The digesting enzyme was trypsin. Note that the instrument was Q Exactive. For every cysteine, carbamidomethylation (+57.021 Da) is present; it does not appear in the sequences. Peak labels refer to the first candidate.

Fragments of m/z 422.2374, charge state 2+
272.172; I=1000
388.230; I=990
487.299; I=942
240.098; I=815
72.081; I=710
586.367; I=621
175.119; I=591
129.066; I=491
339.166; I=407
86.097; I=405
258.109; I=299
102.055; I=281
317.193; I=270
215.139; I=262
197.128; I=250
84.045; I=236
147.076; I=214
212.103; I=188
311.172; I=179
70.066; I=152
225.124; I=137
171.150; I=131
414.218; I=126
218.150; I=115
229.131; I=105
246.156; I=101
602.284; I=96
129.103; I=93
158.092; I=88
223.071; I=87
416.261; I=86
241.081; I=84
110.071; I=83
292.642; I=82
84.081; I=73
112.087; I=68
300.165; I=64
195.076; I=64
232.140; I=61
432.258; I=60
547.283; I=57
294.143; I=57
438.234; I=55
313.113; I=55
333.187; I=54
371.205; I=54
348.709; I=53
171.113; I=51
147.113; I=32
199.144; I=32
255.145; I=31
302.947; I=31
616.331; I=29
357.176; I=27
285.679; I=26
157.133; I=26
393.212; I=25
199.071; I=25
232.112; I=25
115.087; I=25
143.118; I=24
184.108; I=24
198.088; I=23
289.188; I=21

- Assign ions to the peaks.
  175.12 y1
246.16 y2
317.19 y3
388.23 y4
487.30 y5
586.37 y6
258.11 b2
357.18 b3
158.09 y1-NH3
229.13 y2-NH3
300.17 y3-NH3
371.21 y4-NH3
240.10 b2-H2O
241.08 b2-NH3
339.17 b3-H2O
438.23 b4-H2O
102.06 a1
143.12 internal VA-CO
171.11 internal VA
171.15 internal VV-CO
199.14 internal VV
72.08 imm. V
84.05 imm. E-H2O
112.09 imm. R-NH3

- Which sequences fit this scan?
  1. EQVVAAAR	99%